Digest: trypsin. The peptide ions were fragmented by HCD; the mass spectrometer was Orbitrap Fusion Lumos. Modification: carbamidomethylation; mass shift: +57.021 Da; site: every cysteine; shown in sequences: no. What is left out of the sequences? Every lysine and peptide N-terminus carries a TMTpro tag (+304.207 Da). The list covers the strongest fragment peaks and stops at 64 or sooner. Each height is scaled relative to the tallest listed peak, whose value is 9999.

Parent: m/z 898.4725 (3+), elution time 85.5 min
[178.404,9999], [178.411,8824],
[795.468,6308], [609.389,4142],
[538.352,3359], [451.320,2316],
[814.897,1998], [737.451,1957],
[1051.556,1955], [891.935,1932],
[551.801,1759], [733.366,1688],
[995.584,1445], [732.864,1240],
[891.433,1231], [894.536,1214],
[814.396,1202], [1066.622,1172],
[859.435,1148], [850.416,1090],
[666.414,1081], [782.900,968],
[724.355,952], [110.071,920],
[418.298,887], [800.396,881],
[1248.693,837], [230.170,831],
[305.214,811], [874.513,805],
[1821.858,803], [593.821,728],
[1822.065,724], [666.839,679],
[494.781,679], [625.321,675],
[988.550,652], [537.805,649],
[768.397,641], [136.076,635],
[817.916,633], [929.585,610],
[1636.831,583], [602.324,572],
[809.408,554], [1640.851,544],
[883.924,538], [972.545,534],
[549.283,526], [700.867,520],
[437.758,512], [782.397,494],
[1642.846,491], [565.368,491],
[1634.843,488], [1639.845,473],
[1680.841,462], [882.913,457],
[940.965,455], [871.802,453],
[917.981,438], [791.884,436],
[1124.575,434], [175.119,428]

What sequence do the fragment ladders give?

Precursor record: m/z 898.4725 | charge 3+ | neutral mass 2692.396 Da.

y ladder as read from the C-terminus, with water plus a proton (19.018) as the base:
y1 451.320: +432.302 = K(+304.21)
y2 538.352: +87.032 = S
y3 609.389: +71.037 = A
y4 795.468: +186.079 = W
y5 894.536: +99.068 = V
y6 995.584: +101.048 = T
y7 1066.622: +71.038 = A
Between the last y ion and the whole peptide (MH+): 1626.78 = an unassigned stretch

Beginning at a proton (1.007), read the b ions from the N-terminus:
b1 418.298: +417.291 = L/I with the terminal +304.21
b2 565.368: +147.070 = F
b3 666.414: +101.046 = T
b4 737.451: +71.037 = A
b5 874.513: +137.062 = H
b6 988.550: +114.037 = N

Given the precursor mass, the b ion at 988.550 and the y ion at 1066.622 break bonds that are 639.24 apart: an unassigned stretch

Together the steps give LFTAHN[gap 639.24]ATVWASK, with each open stretch written as its mass. Any L could be I.

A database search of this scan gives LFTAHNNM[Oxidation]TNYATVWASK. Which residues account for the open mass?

- NM[Oxidation]TNY: calculated 639.232, observed 639.24
Total: 2692.393 Da calculated, 2692.396 Da from the precursor.

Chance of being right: 99%
Annotation: {"110.071": "imm. H", "136.076": "imm. Y", "305.214": "whole tag", "418.298": "b1+", "437.758": "b5++", "451.320": "y1+", "494.781": "b6++", "538.352": "y2+", "551.801": "b7++", "565.368": "b2+", "609.389": "y3+", "625.321": "b8++", "666.414": "b3+", "666.839": "b9-H2O++", "724.355": "b10-NH3++", "732.864": "b10++", "733.366": "b10++ isotope", "737.451": "b4+", "795.468": "y4+", "814.396": "b11++", "814.897": "b11++ isotope", "874.513": "b5+", "891.433": "b13-H2O++", "891.935": "b13-H2O++ isotope", "894.536": "y5+", "940.965": "b14-H2O++", "988.550": "b6+", "995.584": "y6+", "1066.622": "y7+"}